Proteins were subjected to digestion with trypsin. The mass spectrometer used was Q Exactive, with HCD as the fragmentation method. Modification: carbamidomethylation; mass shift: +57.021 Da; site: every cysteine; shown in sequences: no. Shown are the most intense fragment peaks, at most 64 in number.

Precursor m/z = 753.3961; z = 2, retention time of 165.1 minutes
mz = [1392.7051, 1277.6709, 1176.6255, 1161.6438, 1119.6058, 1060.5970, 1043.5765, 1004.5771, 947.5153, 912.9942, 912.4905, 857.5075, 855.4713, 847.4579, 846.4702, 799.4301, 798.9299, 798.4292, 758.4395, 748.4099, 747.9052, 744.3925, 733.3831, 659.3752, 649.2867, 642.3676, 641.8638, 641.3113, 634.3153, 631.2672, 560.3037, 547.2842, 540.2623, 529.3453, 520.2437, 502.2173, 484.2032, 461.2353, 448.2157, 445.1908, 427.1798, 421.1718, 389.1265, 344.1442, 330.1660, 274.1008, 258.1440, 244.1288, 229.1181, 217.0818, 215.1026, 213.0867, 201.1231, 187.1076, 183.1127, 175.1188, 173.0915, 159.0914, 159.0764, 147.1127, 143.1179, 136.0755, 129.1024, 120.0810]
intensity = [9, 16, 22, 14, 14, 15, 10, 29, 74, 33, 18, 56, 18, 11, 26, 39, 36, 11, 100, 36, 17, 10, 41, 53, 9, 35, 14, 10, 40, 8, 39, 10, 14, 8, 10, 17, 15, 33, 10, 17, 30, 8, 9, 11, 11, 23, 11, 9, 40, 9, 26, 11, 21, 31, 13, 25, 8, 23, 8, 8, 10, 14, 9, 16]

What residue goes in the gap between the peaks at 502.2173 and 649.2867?
It works out to 147.0694, which fits phenylalanine (F) (residue mass 147.0684).

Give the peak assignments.
147.1127 y1 +K | 461.2353 y4 +NAE | 560.3037 y5 +V | 659.3752 y6 +V | 758.4395 y7 +V | 857.5075 y8 +V | 1004.5771 y9 +F | 1119.6058 y10 +D | 1176.6255 y11 +G | 1277.6709 y12 +T | 1392.7051 y13 +D | 229.1181 b2 +LD | 330.1660 b3 +T | 502.2173 b5 +GD | 649.2867 b6 +F | 129.1024 y1-H2O | 258.1440 y2-H2O | 484.2032 b5-H2O | 631.2672 b6-H2O | 201.1231 a2 | 744.3925 prec-H2O(2+) | 274.1008 internal DTG | 421.1718 internal TGDF | 120.0810 F immonium

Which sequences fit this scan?
LDTGDFVVVVNAEK, high

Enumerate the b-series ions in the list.
b2, b3, b5 and b6.

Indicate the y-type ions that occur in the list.
y1, y4, y5, y6, y7, y8, y9, y10, y11, y12 and y13.

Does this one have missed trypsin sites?
No, none.

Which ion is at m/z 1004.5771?
m/z 1004.5771 = y9; the last 9 residues (FVVVVNAEK), charge 1+.